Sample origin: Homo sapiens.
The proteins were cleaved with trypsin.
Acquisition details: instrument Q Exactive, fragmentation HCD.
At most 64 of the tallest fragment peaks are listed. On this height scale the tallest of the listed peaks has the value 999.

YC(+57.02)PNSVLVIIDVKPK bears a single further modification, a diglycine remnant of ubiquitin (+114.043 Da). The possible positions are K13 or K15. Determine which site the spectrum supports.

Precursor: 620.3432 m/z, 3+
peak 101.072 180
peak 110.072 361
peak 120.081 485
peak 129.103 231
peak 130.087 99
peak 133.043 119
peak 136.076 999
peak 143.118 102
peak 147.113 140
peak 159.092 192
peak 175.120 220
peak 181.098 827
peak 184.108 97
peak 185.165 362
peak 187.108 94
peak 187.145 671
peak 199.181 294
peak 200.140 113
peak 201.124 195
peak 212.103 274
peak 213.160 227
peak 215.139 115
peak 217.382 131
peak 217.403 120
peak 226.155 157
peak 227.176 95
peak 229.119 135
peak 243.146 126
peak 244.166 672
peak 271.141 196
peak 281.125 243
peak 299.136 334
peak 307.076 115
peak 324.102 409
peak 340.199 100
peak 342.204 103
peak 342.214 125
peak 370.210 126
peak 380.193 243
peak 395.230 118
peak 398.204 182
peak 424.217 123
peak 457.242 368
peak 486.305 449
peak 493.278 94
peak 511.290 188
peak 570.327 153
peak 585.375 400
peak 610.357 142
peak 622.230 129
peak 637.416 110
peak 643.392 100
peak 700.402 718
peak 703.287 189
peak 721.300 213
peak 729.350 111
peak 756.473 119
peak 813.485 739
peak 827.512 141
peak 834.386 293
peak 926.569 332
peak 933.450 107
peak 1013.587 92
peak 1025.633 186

ion(s): y1 at 147.113 and y2 at 244.166 | fits: K13 | does not fit: K15. YC(+57.02)PNSVLVIIDVK(+114.04)PK, with K13 as the site.

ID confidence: firm
Annotated peaks:
136.076,imm. Y
813.485,y6
700.402,y5
244.166,y2
486.305,y3
324.102,b2
585.375,y4
457.242,int DVK(+114.04)
299.136,int PNS
926.569,y7
834.386,b7
281.125,int PNS-H2O
129.103,y1-H2O
721.300,b6
703.287,b6-H2O
511.290,int PNSVL
1025.633,y8
398.204,int PNSV
226.155,y2-H2O
570.327,int IDVK(+114.04)
610.357,int PNSVLV
147.113,y1
622.230,b5
133.043,imm. C(cam)
933.450,b8
342.204,int IID
130.087,y1-NH3